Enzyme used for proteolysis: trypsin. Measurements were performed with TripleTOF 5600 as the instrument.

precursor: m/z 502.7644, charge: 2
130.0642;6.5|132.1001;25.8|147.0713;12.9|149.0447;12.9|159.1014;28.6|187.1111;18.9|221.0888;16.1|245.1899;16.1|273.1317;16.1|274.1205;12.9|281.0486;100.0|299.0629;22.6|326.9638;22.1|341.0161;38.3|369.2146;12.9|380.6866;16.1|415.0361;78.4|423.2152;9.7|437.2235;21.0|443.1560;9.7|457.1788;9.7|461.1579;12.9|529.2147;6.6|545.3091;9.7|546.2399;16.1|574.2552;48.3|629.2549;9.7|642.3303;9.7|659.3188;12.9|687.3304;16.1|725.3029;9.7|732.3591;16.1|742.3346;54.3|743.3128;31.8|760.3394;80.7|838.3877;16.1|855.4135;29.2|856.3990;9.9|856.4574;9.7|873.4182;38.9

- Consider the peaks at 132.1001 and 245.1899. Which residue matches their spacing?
  Peak-to-peak difference 113.0898; matches leucine or isoleucine (L/I), residue mass 113.0841.

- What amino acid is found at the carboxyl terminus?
  That is leucine or isoleucine (L/I).

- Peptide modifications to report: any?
  Yes. To report: carbamidomethylation on C4.

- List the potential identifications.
  * SVLC[Carbamidomethyl]NWII, 99%

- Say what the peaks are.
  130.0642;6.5 unassigned|132.1001;25.8 y1|147.0713;12.9 unassigned|149.0447;12.9 unassigned|159.1014;28.6 unassigned|187.1111;18.9 b2|221.0888;16.1 unassigned|245.1899;16.1 y2|273.1317;16.1 unassigned|274.1205;12.9 unassigned|281.0486;100.0 unassigned|299.0629;22.6 unassigned|326.9638;22.1 unassigned|341.0161;38.3 unassigned|369.2146;12.9 unassigned|380.6866;16.1 unassigned|415.0361;78.4 unassigned|423.2152;9.7 unassigned|437.2235;21.0 unassigned|443.1560;9.7 unassigned|457.1788;9.7 unassigned|461.1579;12.9 internal C[Carbamidomethyl]NW|529.2147;6.6 unassigned|545.3091;9.7 y4|546.2399;16.1 unassigned|574.2552;48.3 b5|629.2549;9.7 unassigned|642.3303;9.7 unassigned|659.3188;12.9 unassigned|687.3304;16.1 unassigned|725.3029;9.7 unassigned|732.3591;16.1 unassigned|742.3346;54.3 b6-H2O|743.3128;31.8 b6-NH3|760.3394;80.7 b6|838.3877;16.1 unassigned|855.4135;29.2 b7-H2O|856.3990;9.9 b7-NH3|856.4574;9.7 unassigned|873.4182;38.9 b7

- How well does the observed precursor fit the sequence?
  m/z (calc) = 502.7653; error = -1.8 ppm.

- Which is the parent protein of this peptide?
  F-actin-capping protein subunit alpha (CAPZA3, A0A8D0M9B4), residues 291 to 298.

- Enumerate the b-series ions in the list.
  b2, b5, b6 and b7.